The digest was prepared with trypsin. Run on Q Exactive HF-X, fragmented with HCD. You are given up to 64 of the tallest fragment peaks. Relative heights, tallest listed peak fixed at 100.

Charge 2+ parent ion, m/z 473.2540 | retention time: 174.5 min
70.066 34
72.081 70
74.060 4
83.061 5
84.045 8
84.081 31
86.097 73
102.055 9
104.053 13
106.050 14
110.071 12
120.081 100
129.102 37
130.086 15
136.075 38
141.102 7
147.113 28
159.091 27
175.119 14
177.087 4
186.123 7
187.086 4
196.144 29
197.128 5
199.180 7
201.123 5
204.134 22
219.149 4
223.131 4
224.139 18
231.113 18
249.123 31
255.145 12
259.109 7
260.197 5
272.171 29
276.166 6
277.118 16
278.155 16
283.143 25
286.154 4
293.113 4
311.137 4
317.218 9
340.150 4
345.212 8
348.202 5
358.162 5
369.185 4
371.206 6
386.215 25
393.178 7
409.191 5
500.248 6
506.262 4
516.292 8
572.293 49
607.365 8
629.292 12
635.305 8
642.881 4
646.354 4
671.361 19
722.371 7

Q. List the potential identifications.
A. NAKGEELGK
Confidence: 0.98

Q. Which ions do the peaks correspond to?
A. imm E-H2O 84.05; imm K-NH3 84.08; imm L/I 86.10; imm E 102.06; y1-H2O 129.10; y1-NH3 130.09; y1 147.11; y2-H2O 186.12; y2 204.13; y3 317.22; b4 371.21; b5 500.25; b6 629.29

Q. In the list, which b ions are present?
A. b4, b5 and b6.